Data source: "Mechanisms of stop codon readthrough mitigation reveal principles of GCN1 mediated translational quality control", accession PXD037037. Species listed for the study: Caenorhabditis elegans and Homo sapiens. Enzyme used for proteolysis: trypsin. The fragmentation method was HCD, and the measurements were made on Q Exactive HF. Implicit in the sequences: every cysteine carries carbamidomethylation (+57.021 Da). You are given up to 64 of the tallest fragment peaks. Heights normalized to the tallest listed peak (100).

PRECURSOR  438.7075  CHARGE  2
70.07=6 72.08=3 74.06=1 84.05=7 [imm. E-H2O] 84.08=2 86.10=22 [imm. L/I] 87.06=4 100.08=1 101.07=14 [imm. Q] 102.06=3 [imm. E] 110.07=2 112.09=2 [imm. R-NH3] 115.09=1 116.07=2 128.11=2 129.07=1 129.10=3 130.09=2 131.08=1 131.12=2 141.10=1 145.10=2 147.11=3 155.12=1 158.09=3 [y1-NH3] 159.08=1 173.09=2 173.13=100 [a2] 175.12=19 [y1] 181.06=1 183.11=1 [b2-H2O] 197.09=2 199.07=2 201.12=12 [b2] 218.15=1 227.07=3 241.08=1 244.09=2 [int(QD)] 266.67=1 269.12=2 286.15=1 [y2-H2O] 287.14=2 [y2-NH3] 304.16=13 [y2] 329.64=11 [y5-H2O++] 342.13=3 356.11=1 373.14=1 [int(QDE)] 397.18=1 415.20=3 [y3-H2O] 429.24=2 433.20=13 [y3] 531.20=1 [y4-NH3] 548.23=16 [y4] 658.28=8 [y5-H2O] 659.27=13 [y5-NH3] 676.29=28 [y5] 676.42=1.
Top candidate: SLQDEER [0.95]
Modified residues: none
Elemental formula: C34H57N11O16
Intensity explained: 82%
Backbone bonds with an ion: 5 of 6
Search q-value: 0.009
Source protein: Tropomyosin isoforms a/b/d/f (lev-11, Q22866)
Protein's organism: Caenorhabditis elegans
Neutral mass: 875.400 Da
Order not fixed by the main ion series: S1-L2